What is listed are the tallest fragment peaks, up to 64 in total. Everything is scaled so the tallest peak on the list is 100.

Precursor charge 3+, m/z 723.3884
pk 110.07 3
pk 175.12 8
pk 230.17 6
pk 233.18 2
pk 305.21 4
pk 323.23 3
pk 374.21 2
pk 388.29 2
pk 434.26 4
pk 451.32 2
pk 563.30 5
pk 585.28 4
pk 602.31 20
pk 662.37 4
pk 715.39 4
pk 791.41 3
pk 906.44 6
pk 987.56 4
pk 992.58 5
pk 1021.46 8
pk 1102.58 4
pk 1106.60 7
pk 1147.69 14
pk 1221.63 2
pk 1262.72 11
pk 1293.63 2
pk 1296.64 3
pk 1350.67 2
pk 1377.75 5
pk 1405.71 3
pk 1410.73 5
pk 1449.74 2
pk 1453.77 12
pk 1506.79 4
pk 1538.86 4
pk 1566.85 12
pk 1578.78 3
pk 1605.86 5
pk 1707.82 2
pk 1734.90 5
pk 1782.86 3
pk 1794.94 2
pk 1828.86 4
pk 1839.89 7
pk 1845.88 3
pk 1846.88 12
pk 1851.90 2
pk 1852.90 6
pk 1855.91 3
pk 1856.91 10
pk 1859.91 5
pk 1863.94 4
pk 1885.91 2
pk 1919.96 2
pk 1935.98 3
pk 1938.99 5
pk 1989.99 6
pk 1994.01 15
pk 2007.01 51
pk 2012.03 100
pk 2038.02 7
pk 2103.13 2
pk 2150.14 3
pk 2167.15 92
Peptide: (tmtpro)-EEVEDDK(tmtpro)IPMAQR
Match confidence: confident
Modifications: a TMTpro tag on the N-terminus and a TMTpro tag on K7 | Calculated monoisotopic mass: 2167.1440 Da | Matched intensity: 26% | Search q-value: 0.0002 | Taxon: Rattus norvegicus | Observed mass: 2167.143 Da | Residues whose order the peaks leave open: P9-M10, A11-Q12
Peak annotations: y1 at 175.12 | cleaved tag at 305.21 | y3 at 374.21 | b1 at 434.26 | b2 at 563.30 | y5-NH3 at 585.28 | y5 at 602.31 | b3 at 662.37 | y6 at 715.39 | b4 at 791.41 | b5 at 906.44 | b6 at 1021.46 | y7 at 1147.69 | y8 at 1262.72 | y9 at 1377.75 | b7 at 1453.77 | y10 at 1506.79 | a8 at 1538.86 | b8 at 1566.85 | y11 at 1605.86 | y12 at 1734.90 | b10 at 1794.94

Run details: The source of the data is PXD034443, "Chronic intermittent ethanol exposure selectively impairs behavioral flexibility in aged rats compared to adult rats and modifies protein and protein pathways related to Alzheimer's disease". Species sampled: Rattus norvegicus. Protease: trypsin. Data were collected on Q Exactive HF.